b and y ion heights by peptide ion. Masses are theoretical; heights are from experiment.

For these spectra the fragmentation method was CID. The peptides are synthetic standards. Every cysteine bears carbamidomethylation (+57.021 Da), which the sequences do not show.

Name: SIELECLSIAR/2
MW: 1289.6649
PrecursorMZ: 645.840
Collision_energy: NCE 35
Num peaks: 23
201.123 12 b2
246.156 36 y2
280.182 1 y5++
330.166 24 b3
359.240 53 y3
360.197 7 y6++
443.250 21 b4
446.272 100 y4
481.260 2 y8++
545.782 62 y9++
559.356 29 y5
572.293 24 b5
602.324 2 y10++
719.387 80 y6
732.323 15 b6
845.407 38 b7
848.429 89 y7
932.439 33 b8
961.514 62 y8
1045.523 13 b9
1090.556 62 y9
1116.561 9 b10
1203.640 1 y10

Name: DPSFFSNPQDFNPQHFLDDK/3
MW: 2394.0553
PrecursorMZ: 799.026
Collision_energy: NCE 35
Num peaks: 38
262.140 3 y2
300.119 3 b3
319.163 1 y5++
377.167 1 y3
447.187 3 b4
490.251 1 y4
500.248 4 y8++
557.270 2 y9++
594.256 10 b5
630.804 8 y10++
637.319 3 y5
681.288 4 b6
688.318 2 y11++
752.347 2 y12++
774.378 4 y6
857.895 15 y14++
879.879 1 b15++
892.384 3 b8
901.411 47 y15++
902.437 6 y7
974.945 100 y16++
999.489 8 y8
1009.955 1 b17++
1020.442 1 b9
1048.479 37 y17++
1067.469 8 b18++
1091.995 25 y18++
1113.532 2 y9
1124.982 2 b19++
1135.469 3 b10
1140.521 2 y19++
1260.601 2 y10
1282.537 1 b11
1375.628 1 y11
1396.580 1 b12
1503.686 1 y12
1600.739 1 y13
1621.692 1 b14

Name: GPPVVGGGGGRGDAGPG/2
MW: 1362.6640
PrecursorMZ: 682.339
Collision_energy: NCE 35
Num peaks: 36
230.114 3 y3
252.134 4 b3
301.151 2 y4
351.203 13 b4
416.178 1 y5
429.197 1 y11++
446.243 1 b11++
450.271 31 b5
457.707 1 y12++
473.199 2 y6
474.754 1 b12++
507.242 14 y13++
507.293 14 b6
532.268 2 b13++
564.314 7 b7
567.786 6 b14++
596.297 8 b15++
605.302 15 y15++
621.336 6 b8
629.300 3 y7
644.823 5 b16++
653.829 4 y16++
686.322 1 y8
735.378 1 b10
743.343 10 y9
800.365 14 y10
857.386 29 y11
891.480 7 b11
914.407 100 y12
948.501 1 b12
1013.476 37 y13
1063.528 12 b13
1112.544 4 y14
1134.565 15 b14
1191.587 18 b15
1209.597 17 y15

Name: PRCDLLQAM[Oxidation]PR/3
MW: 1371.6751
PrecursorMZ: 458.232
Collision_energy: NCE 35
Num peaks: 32
175.119 2 y1
207.600 1 b3++
210.107 1 y3++
245.626 4 y4++
254.161 3 b2
265.113 9 b4++
272.172 27 y2
309.655 21 y5++
321.655 20 b5++
366.197 17 y6++
378.197 71 b6++
414.192 3 b3
419.207 18 y3
422.739 8 y7++
442.226 88 b7++
477.745 15 b8++
480.253 1 y8++
490.244 76 y4
529.219 13 b4
551.263 32 b9++
560.268 1 y9++
599.789 1 b10++
618.303 100 y5
638.318 2 y10++
642.303 44 b5
731.387 6 y6
755.387 24 b6
844.471 1 y7
883.445 2 b7
954.483 1 b8
959.498 1 y8
1101.518 1 b9

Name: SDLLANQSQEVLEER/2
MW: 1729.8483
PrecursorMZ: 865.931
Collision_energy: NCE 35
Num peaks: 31
304.162 21 y2
316.150 15 b3
429.234 14 b4
433.204 47 y3
451.733 1 y7++
495.249 1 y8++
500.271 25 b5
546.288 74 y4
559.278 1 y9++
614.314 8 b6
616.299 3 y10++
645.357 31 y5
651.818 4 y11++
742.373 24 b7
764.902 22 y13++
774.399 33 y6
822.415 1 y14++
829.405 8 b8
902.458 27 y7
957.464 9 b9
989.490 86 y8
1086.506 14 b10
1117.548 35 y9
1185.575 34 b11
1231.591 100 y10
1298.659 30 b12
1302.628 64 y11
1415.713 4 y12
1427.701 15 b13
1528.797 1 y13
1556.744 9 b14

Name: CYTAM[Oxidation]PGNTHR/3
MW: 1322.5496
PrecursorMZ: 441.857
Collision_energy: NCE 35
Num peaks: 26
156.593 1 y2++
175.119 4 y1
207.116 1 y3++
264.138 1 y4++
292.649 1 y5++
312.178 4 y2
324.101 22 b2
341.175 63 y6++
413.226 11 y3
414.693 61 y7++
425.149 11 b3
450.211 7 y8++
496.186 14 b4
500.735 100 y9++
527.268 23 y4
575.226 1 b10++
582.267 15 y10++
584.290 8 y5
643.221 13 b5
681.343 55 y6
740.274 1 b6
797.296 1 b7
828.378 1 y7
899.415 1 y8
911.339 1 b8
1012.386 1 b9

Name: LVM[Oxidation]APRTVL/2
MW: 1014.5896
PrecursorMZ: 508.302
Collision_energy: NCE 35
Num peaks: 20
213.160 25 b2
231.170 2 y2
293.190 1 y5++
328.708 3 y6++
332.218 4 y3
360.195 40 b3
393.221 10 b7++
402.226 100 y7++
431.232 23 b4
442.755 93 b8++
451.760 37 y8++
488.319 7 y4
528.285 1 b5
585.372 63 y5
656.409 80 y6
684.386 2 b6
785.434 8 b7
803.444 99 y7
884.502 13 b8
902.513 2 y8

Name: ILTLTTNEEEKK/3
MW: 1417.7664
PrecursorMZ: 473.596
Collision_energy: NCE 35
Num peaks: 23
138.108 1 y2++
147.113 1 y1
202.629 1 y3++
227.175 9 b2
267.150 1 y4++
275.208 1 y2
328.223 1 b3
404.250 1 y3
439.217 2 y7++
441.307 1 b4
489.741 3 y8++
542.355 1 b5
546.283 4 y9++
596.806 100 y10++
636.838 1 b11++
653.348 13 y11++
662.336 1 y5
757.445 1 b7
776.378 1 y6
877.426 1 y7
978.474 1 y8
1015.531 1 b9
1144.573 1 b10